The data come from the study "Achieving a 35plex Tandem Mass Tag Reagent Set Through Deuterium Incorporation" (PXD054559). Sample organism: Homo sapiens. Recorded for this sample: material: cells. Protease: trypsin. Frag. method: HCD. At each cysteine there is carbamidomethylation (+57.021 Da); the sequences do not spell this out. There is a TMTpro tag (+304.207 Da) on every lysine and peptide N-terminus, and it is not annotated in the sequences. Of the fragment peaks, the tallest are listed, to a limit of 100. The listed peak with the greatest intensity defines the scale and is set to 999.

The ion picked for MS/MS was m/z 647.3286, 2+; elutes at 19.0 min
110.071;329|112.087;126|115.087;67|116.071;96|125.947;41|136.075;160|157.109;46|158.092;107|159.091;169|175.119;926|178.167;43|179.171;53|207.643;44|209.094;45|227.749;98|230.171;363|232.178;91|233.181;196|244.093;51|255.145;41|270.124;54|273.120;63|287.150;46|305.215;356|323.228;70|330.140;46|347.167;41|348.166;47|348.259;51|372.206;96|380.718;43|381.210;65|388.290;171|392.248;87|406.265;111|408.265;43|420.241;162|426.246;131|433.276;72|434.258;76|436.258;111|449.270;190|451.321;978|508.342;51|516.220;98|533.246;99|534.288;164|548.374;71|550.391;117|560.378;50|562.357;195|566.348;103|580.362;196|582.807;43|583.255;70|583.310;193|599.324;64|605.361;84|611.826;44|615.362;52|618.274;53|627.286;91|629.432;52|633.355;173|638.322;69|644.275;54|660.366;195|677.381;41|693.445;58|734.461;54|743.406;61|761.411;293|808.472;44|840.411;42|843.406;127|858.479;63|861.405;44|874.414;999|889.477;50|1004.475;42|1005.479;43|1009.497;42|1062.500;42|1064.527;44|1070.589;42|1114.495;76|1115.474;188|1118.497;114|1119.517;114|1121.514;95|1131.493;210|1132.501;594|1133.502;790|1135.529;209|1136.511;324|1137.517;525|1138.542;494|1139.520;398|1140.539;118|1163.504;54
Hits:
* DGGVQWGDR 99%
Modifications: only the fixed ones | Intensity explained: 29% | Bond coverage: 6 of 8 | Protein's organism: Homo sapiens | Order taken from the database: G7-D8
Peaks accounted for: 112.087 -> R-NH3 immonium | 157.109 -> y1-H2O | 158.092 -> y1-NH3 | 159.091 -> W immonium | 175.119 -> y1 | 273.120 -> y2-NH3 | 305.215 -> tag ion | 330.140 -> y3-NH3 | 347.167 -> y3 | 392.248 -> a1 | 420.241 -> b1 | 449.270 -> a2 | 516.220 -> y4-NH3 | 533.246 -> y4 | 534.288 -> b3 | 605.361 -> a4 | 633.355 -> b4 | 638.322 -> prec-H2O²⁺ | 644.275 -> y5-NH3 | 743.406 -> b5-H2O | 761.411 -> b5 | 874.414 -> y8